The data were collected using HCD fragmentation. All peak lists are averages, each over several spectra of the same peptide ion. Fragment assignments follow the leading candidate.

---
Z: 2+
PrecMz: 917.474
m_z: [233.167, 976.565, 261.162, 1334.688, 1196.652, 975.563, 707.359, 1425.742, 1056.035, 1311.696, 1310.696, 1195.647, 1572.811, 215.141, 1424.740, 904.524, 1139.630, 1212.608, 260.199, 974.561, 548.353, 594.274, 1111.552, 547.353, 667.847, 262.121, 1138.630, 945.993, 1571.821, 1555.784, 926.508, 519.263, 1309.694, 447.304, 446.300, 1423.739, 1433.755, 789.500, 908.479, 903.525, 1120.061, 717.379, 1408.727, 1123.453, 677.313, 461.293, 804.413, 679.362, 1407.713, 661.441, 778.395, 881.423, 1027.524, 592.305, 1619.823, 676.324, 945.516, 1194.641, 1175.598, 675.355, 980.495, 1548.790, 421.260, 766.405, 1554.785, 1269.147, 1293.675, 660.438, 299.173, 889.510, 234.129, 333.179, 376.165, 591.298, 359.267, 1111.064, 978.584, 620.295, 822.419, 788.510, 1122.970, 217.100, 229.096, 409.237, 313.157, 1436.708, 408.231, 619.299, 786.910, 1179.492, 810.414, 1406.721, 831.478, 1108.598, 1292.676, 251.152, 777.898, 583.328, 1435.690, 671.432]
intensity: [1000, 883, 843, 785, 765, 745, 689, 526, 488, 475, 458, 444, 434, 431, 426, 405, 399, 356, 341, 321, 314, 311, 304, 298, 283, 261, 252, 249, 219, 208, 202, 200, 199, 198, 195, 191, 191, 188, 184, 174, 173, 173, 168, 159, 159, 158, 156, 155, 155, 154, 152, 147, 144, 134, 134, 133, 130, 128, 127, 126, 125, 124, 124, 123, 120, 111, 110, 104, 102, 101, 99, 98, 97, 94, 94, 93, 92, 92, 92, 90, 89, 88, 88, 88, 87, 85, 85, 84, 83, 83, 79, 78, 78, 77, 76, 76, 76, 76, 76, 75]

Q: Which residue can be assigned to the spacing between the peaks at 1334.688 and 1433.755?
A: The spacing of 99.067 matches valine (V), whose residue mass is 99.068.

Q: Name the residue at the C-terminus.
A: Arginine [R].

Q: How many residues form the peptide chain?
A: 16 residues long.

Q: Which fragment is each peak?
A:
421.260	y(3)
766.405	y(6)
881.423	y(7)
980.495	y(8)
1108.598	y(9)
1334.688	y(11)
667.847	y(11) 2+
1433.755	y(12)
717.379	y(12) 2+
1548.790	y(13)
1619.823	y(14)
810.414	y(14) 2+
215.141	b(2)
707.359	b(13) 2+
519.263	y(4)-NH3
591.298	b(11)-H2O 2+
908.479	p-H2O 2+

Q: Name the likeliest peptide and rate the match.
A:
1. TLADVPEKVDMVDVFR (confident)

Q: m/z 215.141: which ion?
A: That peak, m/z 215.141, is b(2): the first 2 residues (TL), charge 1+.

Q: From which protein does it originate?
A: Uncharacterized protein YccU (yccU, P75874), residues 63 to 78.

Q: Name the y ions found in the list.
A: y3, y6, y7, y8, y9, y11, y12, y13 and y14.